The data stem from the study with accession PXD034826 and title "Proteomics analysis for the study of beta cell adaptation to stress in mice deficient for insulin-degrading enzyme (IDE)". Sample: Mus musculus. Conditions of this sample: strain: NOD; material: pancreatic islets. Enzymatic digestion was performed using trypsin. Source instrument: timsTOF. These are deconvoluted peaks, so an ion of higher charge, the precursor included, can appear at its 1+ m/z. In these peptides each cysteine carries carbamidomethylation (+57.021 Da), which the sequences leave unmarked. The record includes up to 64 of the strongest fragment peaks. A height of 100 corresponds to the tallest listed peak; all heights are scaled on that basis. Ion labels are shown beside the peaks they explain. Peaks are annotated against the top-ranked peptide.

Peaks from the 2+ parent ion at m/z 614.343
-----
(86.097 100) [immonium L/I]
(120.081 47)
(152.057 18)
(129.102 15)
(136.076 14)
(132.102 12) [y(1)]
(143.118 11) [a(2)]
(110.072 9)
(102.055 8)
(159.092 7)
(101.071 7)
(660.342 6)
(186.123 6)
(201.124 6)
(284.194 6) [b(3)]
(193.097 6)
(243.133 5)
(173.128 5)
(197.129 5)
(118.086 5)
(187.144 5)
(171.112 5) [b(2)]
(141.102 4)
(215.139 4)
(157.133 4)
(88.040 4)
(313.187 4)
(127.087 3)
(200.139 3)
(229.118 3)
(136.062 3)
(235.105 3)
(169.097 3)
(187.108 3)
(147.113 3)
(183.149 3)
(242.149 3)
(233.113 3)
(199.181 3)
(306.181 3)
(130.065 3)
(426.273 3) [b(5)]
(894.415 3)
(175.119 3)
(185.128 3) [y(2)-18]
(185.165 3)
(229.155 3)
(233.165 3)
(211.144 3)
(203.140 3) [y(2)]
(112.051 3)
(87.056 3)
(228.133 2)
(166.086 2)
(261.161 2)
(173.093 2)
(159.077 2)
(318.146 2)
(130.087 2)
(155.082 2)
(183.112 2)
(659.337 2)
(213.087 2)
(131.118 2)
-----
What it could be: {"GLIAAICAGPTAL": 0.35}